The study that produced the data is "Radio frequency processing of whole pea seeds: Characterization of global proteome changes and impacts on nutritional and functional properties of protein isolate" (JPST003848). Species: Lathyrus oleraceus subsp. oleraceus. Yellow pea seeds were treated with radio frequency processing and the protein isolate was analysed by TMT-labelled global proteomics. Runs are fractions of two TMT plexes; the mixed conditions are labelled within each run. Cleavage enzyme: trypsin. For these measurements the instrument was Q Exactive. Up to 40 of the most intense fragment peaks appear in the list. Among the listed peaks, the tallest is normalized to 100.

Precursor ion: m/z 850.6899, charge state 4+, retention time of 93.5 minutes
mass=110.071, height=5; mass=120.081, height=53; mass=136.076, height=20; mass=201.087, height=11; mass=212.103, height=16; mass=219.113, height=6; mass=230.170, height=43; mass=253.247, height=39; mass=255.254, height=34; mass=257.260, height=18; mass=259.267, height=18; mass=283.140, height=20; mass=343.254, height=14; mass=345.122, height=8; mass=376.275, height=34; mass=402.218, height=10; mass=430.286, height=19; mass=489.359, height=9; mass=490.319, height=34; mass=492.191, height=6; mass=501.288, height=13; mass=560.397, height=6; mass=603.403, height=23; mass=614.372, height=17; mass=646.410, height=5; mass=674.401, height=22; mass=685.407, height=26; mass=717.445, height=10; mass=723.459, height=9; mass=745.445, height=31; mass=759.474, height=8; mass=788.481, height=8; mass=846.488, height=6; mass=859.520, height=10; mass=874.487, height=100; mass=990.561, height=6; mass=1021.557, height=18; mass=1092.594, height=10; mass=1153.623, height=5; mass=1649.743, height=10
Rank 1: (+229.16)-LSPFAEFAESGDSNPNALGLYMANALNK(+229.16)
Conf.: 98%
Formula: C146[13C]8H237N35[15N]2O47S | Precursor mass error: +2.4 ppm | Bonds covered: 14 of 27 | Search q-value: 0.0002 | Protein's organism: Pisum sativum | Order taken from the database: P3-F4, E9-L20, N24-A25
Marked peaks: y_1 376.275 | y_2 490.319 | y_3 603.403 | y_5 788.481 | y_6 859.520 | y_7 990.561 | y_8 1153.623 | b_1 343.254 | b_2 430.286 | b_4 674.401 | b_5 745.445 | b_6 874.487 | b_7 1021.557 | b_8 1092.594 | a_4 646.410 | a_5 717.445 | a_6 846.488 | internal AE 201.087 | internal NP 212.103 | internal FA 219.113 | internal PNA 283.140 | immonium F 120.081 | immonium Y 136.076 | whole tag 230.170